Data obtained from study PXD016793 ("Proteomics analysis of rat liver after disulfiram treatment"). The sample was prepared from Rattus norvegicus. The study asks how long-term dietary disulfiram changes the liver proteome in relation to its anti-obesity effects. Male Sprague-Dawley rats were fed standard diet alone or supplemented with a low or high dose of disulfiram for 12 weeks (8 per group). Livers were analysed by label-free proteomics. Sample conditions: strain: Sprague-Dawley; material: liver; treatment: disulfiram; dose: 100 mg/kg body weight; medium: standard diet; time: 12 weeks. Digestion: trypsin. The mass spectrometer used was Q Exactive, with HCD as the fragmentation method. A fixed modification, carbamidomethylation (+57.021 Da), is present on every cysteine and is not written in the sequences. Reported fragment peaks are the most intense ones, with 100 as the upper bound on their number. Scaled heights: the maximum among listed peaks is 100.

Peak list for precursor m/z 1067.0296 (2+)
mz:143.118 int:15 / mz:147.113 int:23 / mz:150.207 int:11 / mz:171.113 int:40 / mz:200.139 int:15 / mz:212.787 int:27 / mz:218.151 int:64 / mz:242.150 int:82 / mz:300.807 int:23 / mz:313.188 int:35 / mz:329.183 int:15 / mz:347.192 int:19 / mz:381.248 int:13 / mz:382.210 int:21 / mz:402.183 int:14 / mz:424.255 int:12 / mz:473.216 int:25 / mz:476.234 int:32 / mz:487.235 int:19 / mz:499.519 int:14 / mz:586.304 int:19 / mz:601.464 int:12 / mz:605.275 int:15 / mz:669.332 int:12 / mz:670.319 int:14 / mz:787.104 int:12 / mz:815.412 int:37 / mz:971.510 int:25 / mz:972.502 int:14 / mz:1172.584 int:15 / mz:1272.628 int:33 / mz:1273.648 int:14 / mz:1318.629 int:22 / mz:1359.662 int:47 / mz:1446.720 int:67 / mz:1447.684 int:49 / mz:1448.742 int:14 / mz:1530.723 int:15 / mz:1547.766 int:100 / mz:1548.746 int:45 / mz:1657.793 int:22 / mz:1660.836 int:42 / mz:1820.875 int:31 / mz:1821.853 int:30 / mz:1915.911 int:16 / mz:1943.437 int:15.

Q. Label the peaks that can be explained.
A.
147.113,y1+ +K
218.151,y2+ +A
347.192,y3+ +E
476.234,y4+ +E
605.275,y5+ +E
815.412,y7+ +PL
971.510,y8+ +R
1272.628,y11+ +TAE
1359.662,y12+ +S
1446.720,y13+ +S
1547.766,y14+ +T
1660.836,y15+ +L
1820.875,y16+ +C
171.113,b2+ +VA
242.150,b3+ +A
313.188,b4+ +A
473.216,b5+ +C
586.304,b6+ +L
1318.629,b13+
1657.793,b16+ +PLE
1915.911,b18+ +EE
200.139,y2-H2O+
329.183,y3-H2O+
1530.723,y14-NH3+
669.332,b7-H2O+
143.118,a2+

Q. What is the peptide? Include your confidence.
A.
- VAAACLTSSTAERPLEEEAK, probability 0.99

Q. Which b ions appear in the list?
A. b2, b3, b4, b5, b6, b13, b16 and b18.

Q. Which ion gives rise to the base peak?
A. m/z 1547.766 is y14+: the last 14 residues (TSSTAERPLEEEAK), charge 1+.

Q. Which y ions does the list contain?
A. y1, y2, y3, y4, y5, y7, y8, y11, y12, y13, y14, y15 and y16.